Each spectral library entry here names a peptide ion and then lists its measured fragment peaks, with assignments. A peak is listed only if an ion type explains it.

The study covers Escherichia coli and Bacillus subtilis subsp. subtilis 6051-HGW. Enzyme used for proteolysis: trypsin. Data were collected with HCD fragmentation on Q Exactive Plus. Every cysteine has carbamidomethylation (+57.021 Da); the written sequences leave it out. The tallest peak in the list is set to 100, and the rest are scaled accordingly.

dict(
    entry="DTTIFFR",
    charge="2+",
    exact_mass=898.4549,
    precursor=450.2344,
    peak_list=[(74.061, 27, "immonium T"), (86.097, 61, "immonium L/I"), (88.040, 7, "a1"), (120.081, 18, "immonium F"), (175.119, 25, "y1"), (187.144, 21, "internal TI-CO"), (189.087, 52, "a2"), (197.129, 8, "internal TI-H2O"), (199.072, 18, "b2-H2O"), (215.140, 4, "internal TI"), (217.082, 16, "b2"), (300.119, 27, "b3-H2O"), (305.163, 4, "y2-NH3"), (322.187, 14, "y2"), (452.229, 4, "y3-NH3"), (469.256, 100, "y3"), (582.340, 38, "y4"), (683.388, 31, "y5")]
)
Conf.: 99%

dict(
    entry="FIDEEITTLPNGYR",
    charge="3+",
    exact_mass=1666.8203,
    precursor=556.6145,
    peak_list=[(120.081, 22, "immonium F"), (136.075, 2, "immonium Y"), (175.119, 9, "y1"), (233.165, 19, "a2"), (245.075, 9, "internal DE"), (261.159, 3, "b2"), (295.140, 5, "y5-NH3^2"), (303.653, 23, "y5^2"), (374.119, 16, "internal DEE"), (376.188, 2, "b3"), (395.203, 6, "y3"), (487.205, 6, "internal IDEE"), (492.221, 2, "y4-NH3"), (505.230, 2, "b4"), (509.246, 10, "y4"), (589.276, 10, "y5-NH3"), (606.299, 100, "y5"), (634.269, 12, "b5"), (719.385, 7, "y6"), (747.359, 3, "b6"), (820.431, 8, "y7"), (830.395, 2, "b7-H2O"), (921.482, 5, "y8")]
)
Conf.: 99%

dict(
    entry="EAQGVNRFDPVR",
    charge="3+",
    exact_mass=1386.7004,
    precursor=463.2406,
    peak_list=[(101.071, 13, "immonium Q"), (102.055, 2, "a1"), (120.081, 8, "immonium F"), (173.092, 10, "a2"), (175.119, 27, "y1"), (183.076, 17, "b2-H2O"), (200.103, 5, "internal AQ"), (311.135, 19, "b3-H2O"), (368.158, 4, "b4-H2O"), (371.240, 100, "y3"), (452.243, 28, "y7^2"), (501.778, 7, "y8^2"), (530.288, 45, "y9^2"), (533.245, 12, "internal NRFD"), (585.802, 20, "y10-NH3^2"), (594.316, 10, "y10^2")]
)
Conf.: 99%

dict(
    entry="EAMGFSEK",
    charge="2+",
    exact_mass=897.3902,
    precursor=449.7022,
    peak_list=[(84.045, 22, "immonium E-H2O"), (84.081, 24, "immonium K-NH3"), (102.056, 10, "a1"), (104.053, 87, "immonium M"), (120.081, 100, "immonium F"), (129.102, 31, "y1-H2O"), (130.087, 16, "y1-NH3"), (147.113, 41, "y1"), (173.092, 21, "a2"), (177.103, 13, "internal GF-CO"), (183.077, 14, "b2-H2O"), (201.087, 6, "b2"), (205.097, 20, "internal GF"), (258.145, 11, "y2-H2O"), (276.156, 11, "y2"), (314.116, 28, "b3-H2O"), (363.187, 38, "y3"), (371.139, 14, "b4-H2O"), (510.254, 5, "y4"), (567.278, 69, "y5"), (698.323, 5, "y6")]
)
Conf.: 99%

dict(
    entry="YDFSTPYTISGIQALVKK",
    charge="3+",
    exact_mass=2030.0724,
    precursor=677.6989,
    peak_list=[(147.112, 23, "y1"), (207.112, 27, "internal FS-CO"), (215.138, 18, "internal TI"), (233.128, 41, "internal PY-CO"), (235.107, 47, "internal FS"), (251.102, 77, "a2"), (261.123, 25, "internal PY"), (275.207, 25, "y2"), (279.097, 81, "b2"), (344.161, 22, "internal TPY-H2O"), (362.170, 30, "internal TPY"), (700.419, 23, "y13-H2O^2"), (709.423, 100, "y13^2"), (759.950, 26, "y14^2"), (760.449, 35, "y14^2 13C"), (803.465, 17, "y15^2"), (856.564, 43, "y8"), (876.991, 29, "y16^2"), (943.592, 96, "y9"), (1056.678, 32, "y10"), (1157.723, 46, "y11"), (1417.840, 35, "y13")]
)
Conf.: 99%